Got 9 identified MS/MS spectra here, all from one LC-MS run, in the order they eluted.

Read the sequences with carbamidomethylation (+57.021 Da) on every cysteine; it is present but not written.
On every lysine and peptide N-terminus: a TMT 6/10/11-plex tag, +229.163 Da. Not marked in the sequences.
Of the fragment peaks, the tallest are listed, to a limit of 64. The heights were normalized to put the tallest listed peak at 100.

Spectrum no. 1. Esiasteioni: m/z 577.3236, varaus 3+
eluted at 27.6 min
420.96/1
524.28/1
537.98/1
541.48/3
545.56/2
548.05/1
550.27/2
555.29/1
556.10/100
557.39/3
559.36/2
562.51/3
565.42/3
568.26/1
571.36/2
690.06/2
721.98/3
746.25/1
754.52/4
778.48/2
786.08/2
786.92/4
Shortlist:
* KTM(+15.99)VCAGGYIR	90%
PTMs: oxidation on M3
Intensity explained: 6%
Order not shown by the fragments: K1-A6, G7-Y9
Fragment matches: 565.42: y5; 721.98: b9++; 778.48: b10++

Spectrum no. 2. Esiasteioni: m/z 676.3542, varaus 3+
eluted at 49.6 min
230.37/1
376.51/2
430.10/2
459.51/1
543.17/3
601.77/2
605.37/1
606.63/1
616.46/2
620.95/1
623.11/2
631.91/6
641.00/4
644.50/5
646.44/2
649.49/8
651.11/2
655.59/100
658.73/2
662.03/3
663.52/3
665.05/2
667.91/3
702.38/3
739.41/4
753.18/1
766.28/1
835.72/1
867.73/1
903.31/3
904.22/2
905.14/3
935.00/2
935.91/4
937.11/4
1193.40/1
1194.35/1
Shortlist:
* TQQDRPEICFM(+15.99)K	90%
PTMs: oxidation on M11
Intensity explained: 5%
Order not shown by the fragments: T1-D4, R5-E7, I8-K12
Fragment matches: 543.17: b7++; 663.52: y8++; 702.38: b4

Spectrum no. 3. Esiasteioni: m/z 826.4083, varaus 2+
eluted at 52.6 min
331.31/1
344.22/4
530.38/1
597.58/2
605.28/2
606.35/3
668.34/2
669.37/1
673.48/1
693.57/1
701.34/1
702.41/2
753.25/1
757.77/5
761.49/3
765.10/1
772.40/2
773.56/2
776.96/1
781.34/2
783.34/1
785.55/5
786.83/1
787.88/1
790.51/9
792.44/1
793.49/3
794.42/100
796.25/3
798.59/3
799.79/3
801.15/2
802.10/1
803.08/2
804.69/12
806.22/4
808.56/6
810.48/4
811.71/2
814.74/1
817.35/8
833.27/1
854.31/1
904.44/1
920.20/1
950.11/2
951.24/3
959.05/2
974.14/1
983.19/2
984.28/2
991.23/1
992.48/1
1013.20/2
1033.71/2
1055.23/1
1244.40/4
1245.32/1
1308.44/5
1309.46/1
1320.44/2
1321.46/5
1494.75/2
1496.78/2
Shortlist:
* NPGVAWEYSM(+15.99)PR	90%
PTMs: oxidation on M10
Intensity explained: 9%
Order not shown by the fragments: G3-A5, W6-R12
Fragment matches: 344.22: b1; 606.35: y10++; 668.34: b5; 817.35: parent-H2O++; 1308.44: y11; 1309.46: y11 isotope

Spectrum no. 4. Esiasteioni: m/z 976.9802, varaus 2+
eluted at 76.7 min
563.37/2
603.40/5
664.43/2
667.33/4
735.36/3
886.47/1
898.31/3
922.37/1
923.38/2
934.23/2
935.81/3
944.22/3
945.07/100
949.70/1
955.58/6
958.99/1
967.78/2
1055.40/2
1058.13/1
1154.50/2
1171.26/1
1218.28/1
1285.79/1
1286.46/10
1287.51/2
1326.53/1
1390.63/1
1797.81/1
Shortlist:
* GFETAYCIDSM(+15.99)GK	90%
PTMs: oxidation on M11
Intensity explained: 13%
Order not shown by the fragments: G1-A5, C7-D9, S10-K13
Fragment matches: 667.33: y4; 735.36: b5; 898.31: b6; 1286.46: b9; 1287.51: b9 isotope

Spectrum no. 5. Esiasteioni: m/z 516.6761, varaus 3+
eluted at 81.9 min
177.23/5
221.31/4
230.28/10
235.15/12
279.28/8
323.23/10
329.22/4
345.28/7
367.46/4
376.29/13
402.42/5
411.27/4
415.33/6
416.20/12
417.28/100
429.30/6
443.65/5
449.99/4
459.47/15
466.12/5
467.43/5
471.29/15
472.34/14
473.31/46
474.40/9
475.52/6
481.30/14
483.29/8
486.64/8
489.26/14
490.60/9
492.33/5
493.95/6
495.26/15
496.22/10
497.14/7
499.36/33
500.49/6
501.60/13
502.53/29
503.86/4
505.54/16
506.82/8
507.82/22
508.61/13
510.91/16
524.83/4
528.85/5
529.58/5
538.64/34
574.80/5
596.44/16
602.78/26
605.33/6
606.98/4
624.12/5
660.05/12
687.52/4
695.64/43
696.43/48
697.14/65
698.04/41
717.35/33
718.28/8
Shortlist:
* DFIIKPK	99%
PTMs: only the fixed ones
Intensity explained: 18%
Order not shown by the fragments: I4-K5
Fragment matches: 345.28: b1; 376.29: y1; 473.31: y2; 474.40: y2 isotope; 492.33: b2; 510.91: parent-H2O+++; 528.85: y5++; 538.64: b5++; 602.78: y6++; 605.33: b3

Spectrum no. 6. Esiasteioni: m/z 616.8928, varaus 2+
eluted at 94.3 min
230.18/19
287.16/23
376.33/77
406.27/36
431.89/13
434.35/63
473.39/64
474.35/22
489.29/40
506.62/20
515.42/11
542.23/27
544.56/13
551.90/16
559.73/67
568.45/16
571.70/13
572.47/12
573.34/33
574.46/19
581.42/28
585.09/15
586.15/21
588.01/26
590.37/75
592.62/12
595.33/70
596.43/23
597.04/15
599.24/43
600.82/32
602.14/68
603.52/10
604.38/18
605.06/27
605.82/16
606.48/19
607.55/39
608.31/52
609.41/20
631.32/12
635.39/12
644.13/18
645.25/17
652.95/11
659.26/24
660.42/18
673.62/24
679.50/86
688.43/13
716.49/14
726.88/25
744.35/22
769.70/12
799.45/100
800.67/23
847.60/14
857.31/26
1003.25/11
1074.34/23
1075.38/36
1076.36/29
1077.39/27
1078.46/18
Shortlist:
* GFPNVLK	95%
PTMs: only the fixed ones
Intensity explained: 23%
Order not shown by the fragments: P3-V5
Fragment matches: 287.16: b1; 376.33: y1; 406.27: a2; 434.35: b2; 489.29: y2; 607.55: parent-H2O++; 744.35: b5; 799.45: y5; 857.31: b6

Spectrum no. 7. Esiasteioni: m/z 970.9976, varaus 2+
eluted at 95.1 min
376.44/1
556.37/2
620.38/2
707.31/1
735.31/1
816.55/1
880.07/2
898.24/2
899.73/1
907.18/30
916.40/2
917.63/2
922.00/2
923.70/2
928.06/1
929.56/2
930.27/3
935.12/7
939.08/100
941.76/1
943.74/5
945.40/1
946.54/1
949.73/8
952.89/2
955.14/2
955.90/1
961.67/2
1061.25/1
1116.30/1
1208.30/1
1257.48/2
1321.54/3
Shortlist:
* GPTSYYYM(+15.99)LPM(+15.99)K	90%
PTMs: oxidation on M8 and oxidation on M11
Intensity explained: 4%
Order not shown by the fragments: G1-Y6, Y7-L9, P10-K12
Fragment matches: 620.38: y3; 898.24: b6; 1321.54: b9

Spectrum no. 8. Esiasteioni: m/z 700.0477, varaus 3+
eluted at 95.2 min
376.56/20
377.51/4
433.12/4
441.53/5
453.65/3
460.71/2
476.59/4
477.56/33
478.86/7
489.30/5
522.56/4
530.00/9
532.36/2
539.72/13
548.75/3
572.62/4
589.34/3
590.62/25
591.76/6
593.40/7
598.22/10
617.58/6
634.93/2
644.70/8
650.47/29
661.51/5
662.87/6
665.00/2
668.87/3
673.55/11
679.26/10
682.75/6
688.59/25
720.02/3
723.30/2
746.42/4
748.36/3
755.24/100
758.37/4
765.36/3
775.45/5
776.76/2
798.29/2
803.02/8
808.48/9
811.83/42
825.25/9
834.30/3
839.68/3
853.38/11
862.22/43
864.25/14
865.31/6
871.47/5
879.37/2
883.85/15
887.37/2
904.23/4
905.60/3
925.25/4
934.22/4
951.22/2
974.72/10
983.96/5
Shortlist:
* M(+15.99)M(+15.99)QLVSSGVENALTK	99%
PTMs: oxidation on M1 and oxidation on M2
Intensity explained: 41%
Order not shown by the fragments: M1-V9, E10-N11
Fragment matches: 376.56: y1; 477.56: y2; 539.72: b8-H2O++; 572.62: y3-H2O; 590.62: y3; 591.76: y3 isotope; 598.22: b9++; 661.51: y4; 755.24: b12++; 811.83: b13++

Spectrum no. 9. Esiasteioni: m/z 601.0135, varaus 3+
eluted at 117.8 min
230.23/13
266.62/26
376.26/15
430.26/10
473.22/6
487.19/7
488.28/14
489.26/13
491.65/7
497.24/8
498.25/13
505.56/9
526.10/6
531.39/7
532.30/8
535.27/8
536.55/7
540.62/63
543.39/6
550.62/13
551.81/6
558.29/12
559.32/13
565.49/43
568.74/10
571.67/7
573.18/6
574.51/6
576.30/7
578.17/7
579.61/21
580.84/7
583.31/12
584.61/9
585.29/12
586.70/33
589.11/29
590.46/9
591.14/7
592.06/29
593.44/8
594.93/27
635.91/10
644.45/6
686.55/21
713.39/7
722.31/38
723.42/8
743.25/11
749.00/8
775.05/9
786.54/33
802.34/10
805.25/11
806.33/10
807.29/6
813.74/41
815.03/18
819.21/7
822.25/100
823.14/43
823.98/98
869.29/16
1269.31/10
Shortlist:
* SIYEFLSAEKR	99%
PTMs: only the fixed ones
Intensity explained: 29%
Order not shown by the fragments: A8-E9
Fragment matches: 266.62: y2++; 430.26: b2; 491.65: b6++; 531.39: y7-H2O++; 532.30: y2; 535.27: b7++; 540.62: y7++; 565.49: a3; 593.44: b3; 644.45: y3-NH3; 686.55: y9++; 722.31: b4; 723.42: b4 isotope; 743.25: y10++; 813.74: b10++; 869.29: b5

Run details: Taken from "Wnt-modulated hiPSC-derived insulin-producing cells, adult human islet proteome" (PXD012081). Sample origin: Homo sapiens. The protein sample was treated with trypsin for digestion. MS instrument: Orbitrap Fusion | fragmentation: CID. The fragment scans are low resolution (about ±0.5 m/z).